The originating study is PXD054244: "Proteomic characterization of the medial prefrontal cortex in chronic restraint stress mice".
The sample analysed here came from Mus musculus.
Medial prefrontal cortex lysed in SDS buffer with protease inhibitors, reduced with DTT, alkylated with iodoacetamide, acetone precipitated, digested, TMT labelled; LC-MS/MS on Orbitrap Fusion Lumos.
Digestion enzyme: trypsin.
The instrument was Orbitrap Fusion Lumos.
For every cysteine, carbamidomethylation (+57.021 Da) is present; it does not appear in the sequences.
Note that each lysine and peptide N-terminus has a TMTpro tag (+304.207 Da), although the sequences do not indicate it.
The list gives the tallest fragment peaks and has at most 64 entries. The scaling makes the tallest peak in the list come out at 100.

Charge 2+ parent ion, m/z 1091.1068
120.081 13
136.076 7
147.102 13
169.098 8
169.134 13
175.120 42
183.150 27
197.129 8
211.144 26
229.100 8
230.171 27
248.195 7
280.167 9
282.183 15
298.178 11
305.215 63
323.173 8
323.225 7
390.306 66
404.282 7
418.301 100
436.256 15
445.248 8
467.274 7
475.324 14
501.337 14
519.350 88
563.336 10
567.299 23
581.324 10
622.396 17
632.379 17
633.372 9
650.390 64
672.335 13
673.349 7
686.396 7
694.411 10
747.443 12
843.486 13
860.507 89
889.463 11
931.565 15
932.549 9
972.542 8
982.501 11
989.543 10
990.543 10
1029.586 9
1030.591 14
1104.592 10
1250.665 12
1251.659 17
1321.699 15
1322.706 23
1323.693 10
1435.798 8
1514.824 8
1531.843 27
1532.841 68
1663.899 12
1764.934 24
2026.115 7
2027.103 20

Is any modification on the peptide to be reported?
No, none to report.

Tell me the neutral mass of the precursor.
The value is 2180.199 Da, the product of (m/z − 1.00728) and 2.

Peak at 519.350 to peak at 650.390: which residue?
gap=131.040; residue=methionine (M); residue mass=131.040

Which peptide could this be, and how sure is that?
#1 ITMPIAFNEPLSFLQR: 99%

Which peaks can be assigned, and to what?
imm F 120.081; y1 175.120; internal-PI-CO 183.150; internal-PI 211.144; internal-MP 229.100; internal-PLS-H2O 280.167; internal-PIA 282.183; internal-PLS 298.178; tag ion 305.215; a1 390.306; b1 418.301; internal-PLSF 445.248; b2-H2O 501.337; b2 519.350; y4 563.336; a3 622.396; b3-H2O 632.379; b3 650.390; internal-PIAFNE 672.335; b4 747.443; y7-NH3 843.486; b6 931.565; y8 989.543; y8 13C 990.543; y10 1250.665; y10 13C 1251.659; b11-NH3 1514.824; b11 1531.843

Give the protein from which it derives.
Oxysterol-binding protein-related protein 2 (Osbpl2, Q8BX94), residues 91 to 106.

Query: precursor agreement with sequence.
By calculation the m/z is 1091.1067, which means an error of +0.1 ppm.